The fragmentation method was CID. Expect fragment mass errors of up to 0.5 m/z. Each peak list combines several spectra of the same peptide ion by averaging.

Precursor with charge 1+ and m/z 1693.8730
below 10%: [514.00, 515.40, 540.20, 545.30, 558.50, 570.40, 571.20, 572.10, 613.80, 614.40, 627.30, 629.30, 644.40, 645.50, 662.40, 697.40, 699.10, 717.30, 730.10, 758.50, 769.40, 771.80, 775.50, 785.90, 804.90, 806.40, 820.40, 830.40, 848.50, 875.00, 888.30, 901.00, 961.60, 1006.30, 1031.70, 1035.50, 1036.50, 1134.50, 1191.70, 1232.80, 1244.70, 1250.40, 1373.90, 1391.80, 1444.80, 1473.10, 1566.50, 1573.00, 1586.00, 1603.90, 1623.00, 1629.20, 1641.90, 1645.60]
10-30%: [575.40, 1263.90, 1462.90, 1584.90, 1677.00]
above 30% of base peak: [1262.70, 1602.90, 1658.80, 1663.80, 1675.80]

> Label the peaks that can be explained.
575.40 = y_5 | 1191.70 = y_11 | 1262.70 = y_12 +A | 1391.80 = y_13 +E | 1462.90 = y_14 or b_14 | 1675.80 = prec-H2O

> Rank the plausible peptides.
AC[Carbamidomethyl]AEAGVFLISPFVGR
Chance of being right: 99%

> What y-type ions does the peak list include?
y5, y11, y12 and y13.

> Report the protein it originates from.
Transaldolase B (talB, P0A870), residues 166 to 181; it is shared, with other genes numbering 1.